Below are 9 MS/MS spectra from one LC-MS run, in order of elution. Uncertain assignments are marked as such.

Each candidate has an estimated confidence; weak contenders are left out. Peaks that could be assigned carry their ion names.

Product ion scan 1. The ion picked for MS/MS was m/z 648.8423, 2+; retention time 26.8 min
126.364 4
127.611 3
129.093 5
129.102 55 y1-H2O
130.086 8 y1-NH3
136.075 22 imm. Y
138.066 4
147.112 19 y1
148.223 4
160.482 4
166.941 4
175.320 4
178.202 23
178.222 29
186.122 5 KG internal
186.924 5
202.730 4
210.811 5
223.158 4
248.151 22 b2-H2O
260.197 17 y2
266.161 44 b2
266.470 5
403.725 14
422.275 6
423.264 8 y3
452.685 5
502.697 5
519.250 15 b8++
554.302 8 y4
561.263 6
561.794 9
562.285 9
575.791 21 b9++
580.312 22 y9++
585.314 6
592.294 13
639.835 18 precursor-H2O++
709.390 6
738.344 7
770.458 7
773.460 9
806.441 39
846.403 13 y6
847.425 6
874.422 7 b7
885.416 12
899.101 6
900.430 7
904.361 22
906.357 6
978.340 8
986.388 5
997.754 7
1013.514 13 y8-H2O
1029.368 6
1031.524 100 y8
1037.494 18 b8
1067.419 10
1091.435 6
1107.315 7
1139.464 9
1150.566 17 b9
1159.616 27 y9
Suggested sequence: HKGKYEMYLK [confident, 99%]
Modified residues: none
Probably mixed in: GSC[+57.0215]ERDAQYAPGYDKVK/3 at m/z 648.64, with 709.390 y6, 806.441 y7, 904.361 b8, 1067.419 b9

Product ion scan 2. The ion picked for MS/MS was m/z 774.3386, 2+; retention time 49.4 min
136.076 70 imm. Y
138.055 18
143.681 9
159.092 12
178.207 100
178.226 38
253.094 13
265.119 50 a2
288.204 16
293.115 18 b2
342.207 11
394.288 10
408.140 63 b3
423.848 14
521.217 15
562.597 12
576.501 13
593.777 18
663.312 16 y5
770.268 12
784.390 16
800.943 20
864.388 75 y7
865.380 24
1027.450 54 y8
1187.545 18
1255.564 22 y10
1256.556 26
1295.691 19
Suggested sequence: YEDLYSNC[+57.0215]ENLK [probable, 90%]
Modified residues: carbamidomethylation on C8

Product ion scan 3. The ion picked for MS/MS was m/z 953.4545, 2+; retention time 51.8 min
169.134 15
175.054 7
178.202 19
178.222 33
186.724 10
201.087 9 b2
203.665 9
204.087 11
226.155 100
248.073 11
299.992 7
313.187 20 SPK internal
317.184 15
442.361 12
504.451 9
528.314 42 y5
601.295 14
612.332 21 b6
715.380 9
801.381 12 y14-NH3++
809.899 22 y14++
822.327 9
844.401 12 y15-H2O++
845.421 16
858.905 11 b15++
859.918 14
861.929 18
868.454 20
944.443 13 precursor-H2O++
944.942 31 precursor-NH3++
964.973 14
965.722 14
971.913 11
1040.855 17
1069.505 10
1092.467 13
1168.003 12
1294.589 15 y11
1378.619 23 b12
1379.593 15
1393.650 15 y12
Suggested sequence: AESPKVC[+57.0215]FNEESPKIGN [probable, 90%]
Modified residues: carbamidomethylation on C7

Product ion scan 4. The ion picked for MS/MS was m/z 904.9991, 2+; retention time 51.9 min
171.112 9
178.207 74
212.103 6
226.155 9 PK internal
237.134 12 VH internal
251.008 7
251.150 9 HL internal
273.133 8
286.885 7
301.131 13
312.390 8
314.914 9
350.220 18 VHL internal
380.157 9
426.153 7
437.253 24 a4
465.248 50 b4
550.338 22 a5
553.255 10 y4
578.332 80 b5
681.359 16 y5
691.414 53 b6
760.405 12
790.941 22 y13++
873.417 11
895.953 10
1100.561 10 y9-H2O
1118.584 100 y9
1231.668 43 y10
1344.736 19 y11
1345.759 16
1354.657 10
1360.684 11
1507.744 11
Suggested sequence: IDVHLLPDPKKDQYK [probable, 90%]
Modified residues: none

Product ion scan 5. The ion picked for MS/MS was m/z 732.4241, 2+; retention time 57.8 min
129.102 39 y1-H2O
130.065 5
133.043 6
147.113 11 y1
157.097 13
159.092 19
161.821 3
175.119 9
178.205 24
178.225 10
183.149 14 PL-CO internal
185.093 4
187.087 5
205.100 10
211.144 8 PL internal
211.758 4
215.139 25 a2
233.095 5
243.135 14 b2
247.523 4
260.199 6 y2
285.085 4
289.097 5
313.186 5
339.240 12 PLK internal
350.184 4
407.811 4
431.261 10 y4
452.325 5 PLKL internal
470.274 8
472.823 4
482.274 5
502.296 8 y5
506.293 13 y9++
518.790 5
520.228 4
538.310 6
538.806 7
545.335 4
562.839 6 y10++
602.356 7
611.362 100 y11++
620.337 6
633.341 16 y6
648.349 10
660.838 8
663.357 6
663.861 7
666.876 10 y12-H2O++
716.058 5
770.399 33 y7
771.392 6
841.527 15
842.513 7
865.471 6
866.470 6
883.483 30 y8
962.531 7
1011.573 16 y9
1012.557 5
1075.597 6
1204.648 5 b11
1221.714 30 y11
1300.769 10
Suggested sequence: LEPLKLHMAGNLK [confident, 99%]
Modified residues: none

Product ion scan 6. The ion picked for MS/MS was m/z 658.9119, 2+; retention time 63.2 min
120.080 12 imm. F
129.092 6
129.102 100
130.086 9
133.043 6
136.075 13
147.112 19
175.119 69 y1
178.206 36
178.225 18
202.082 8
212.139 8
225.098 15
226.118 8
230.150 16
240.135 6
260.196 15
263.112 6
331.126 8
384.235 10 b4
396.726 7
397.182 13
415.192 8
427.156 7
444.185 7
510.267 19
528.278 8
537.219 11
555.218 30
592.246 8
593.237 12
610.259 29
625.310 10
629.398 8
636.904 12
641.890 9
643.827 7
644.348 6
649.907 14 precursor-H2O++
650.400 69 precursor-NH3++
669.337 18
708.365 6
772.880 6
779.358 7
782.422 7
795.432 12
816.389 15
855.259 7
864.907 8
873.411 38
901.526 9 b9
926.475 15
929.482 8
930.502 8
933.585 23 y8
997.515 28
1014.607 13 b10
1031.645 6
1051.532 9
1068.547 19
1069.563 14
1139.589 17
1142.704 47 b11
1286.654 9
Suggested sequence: GGLRGVTFLLKR [probable, 90%]
Modified residues: none

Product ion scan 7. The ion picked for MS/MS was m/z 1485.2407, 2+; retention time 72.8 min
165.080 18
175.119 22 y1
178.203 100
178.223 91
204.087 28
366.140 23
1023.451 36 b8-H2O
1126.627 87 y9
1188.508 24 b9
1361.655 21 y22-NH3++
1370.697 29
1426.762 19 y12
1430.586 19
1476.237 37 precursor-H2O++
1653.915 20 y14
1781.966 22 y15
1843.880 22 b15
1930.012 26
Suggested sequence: MVQQEC[+57.0215]KHFQNLGKDGLTYQYLIR [possible, 60%]

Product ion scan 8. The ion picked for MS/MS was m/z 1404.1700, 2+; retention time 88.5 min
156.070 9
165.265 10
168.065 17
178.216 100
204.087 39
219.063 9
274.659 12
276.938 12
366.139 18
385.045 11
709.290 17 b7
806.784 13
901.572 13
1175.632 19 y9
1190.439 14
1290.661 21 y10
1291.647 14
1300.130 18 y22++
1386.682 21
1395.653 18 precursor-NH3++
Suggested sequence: AHGEGQEFSTTC[+57.0215]LVDEEEMKKLLR [possible, 60%]

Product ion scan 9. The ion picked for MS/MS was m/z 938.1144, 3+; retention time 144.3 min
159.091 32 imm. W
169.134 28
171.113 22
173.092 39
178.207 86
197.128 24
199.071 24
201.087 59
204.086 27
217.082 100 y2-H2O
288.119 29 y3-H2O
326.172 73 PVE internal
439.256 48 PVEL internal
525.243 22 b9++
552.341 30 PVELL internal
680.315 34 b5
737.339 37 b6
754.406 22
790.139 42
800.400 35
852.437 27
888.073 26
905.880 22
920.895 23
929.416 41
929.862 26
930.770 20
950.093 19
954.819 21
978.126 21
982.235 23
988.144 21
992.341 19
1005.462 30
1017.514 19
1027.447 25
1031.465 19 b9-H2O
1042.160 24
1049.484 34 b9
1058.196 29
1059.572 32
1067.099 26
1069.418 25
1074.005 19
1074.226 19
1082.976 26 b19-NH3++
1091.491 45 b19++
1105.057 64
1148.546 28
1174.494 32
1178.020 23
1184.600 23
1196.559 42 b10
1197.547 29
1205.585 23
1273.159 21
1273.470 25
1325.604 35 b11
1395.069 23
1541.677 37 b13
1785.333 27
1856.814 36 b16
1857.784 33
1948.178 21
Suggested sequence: YRSSWGPNTFESELSDPVELLVAES [probable, 90%]
Modified residues: none

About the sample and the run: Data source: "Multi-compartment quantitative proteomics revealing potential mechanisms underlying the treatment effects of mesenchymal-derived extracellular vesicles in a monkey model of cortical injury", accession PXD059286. The origin of the sample is Macaca mulatta. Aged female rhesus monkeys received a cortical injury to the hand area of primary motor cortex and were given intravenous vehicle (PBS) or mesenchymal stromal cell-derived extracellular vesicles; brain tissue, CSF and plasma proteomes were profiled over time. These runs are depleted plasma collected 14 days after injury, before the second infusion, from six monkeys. The sample: material: depleted plasma; health: cortical injury of primary motor cortex; time: 14 days after injury (before second infusion). Digestion enzyme: trypsin. Setup: Orbitrap Fusion Lumos, HCD.